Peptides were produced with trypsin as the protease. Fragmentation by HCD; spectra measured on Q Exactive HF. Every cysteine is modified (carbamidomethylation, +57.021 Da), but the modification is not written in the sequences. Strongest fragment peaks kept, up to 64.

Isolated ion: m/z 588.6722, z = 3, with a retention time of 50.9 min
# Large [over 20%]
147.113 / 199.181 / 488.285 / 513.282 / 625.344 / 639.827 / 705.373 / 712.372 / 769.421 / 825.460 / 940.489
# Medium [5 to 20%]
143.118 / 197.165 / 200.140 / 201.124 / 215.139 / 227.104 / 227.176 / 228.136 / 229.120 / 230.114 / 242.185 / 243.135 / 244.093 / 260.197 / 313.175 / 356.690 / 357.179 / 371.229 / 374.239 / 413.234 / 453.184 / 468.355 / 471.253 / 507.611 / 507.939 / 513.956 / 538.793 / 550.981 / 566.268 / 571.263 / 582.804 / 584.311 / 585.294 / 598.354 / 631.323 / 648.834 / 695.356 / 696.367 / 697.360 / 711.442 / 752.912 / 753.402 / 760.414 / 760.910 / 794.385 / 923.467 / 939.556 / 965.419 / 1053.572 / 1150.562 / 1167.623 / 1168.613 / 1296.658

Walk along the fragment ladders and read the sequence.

The 3+ precursor at m/z 588.6722 corresponds to a neutral mass of 1762.995 Da.

y series, read from the C-terminus, starting from water plus a proton (19.018):
y1 147.113: +128.095 = K
y2 260.197: +113.084 = L/I
y3 374.239: +114.042 = N
y4 488.285: +114.046 = N
y5 625.344: +137.059 = H
y6 712.372: +87.028 = S
y7 825.460: +113.088 = L/I
y8 940.489: +115.029 = D
y9 1053.572: +113.083 = L/I
y10 1167.623: +114.051 = N
y11 1296.658: +129.035 = E
From the end of the y ladder to the whole peptide (MH+): 467.34 = a gap (residues unknown)

Starting from a proton (1.007), the b series reads from the N-terminus:
b2 227.176: +226.169 = tentatively L/I + L/I
b4 468.355: +241.179 = a gap consistent with K + L/I
b6 711.442: +243.087 = a gap consistent with D + Q, or E + N, or G + W
b8 939.556: +228.114 = a gap consistent with D + L/I, or E + V

Partial sequence: (226.169 Da)(241.179 Da)ENLDLSHNNLK. I and L are not distinguished.

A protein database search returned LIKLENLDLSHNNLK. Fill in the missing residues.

226.169 Da is LI, whose residues add up to 226.168.
241.179 Da is KL, whose residues add up to 241.179.
Its calculated mass is 1762.994 Da, and the precursor gives 1762.995.

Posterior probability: 99%
Peak assignments: y1 = 147.113; a2 = 199.181; NL-28 internal = 200.140; LS internal = 201.124; LE-28 internal = 215.139; b2 = 227.176; NL internal = 228.136; LD internal = 229.120; y2-18 = 242.185; LE internal = 243.135; EN internal = 244.093; y2 = 260.197; y5^2 = 313.175; y6^2 = 356.690; LEN internal = 357.179; KLE internal = 371.229; y3 = 374.239; y7^2 = 413.234; SHNN internal = 453.184; b4 = 468.355; y4-17 = 471.253; y4 = 488.285; y13^3 = 513.282; y14^3 = 550.981; y10^2 = 584.311; y5 = 625.344; y11-18^2 = 639.827; y11^2 = 648.834; y6-17 = 695.356; y12-18^2 = 696.367; y12^2 = 705.373; b6 = 711.442; y6 = 712.372; b13^2 = 752.912; y13-18^2 = 760.414; y13-17^2 = 760.910; y13^2 = 769.421; y7 = 825.460; y8-17 = 923.467; b8 = 939.556; y8 = 940.489; y9 = 1053.572; y10 = 1167.623; y11 = 1296.658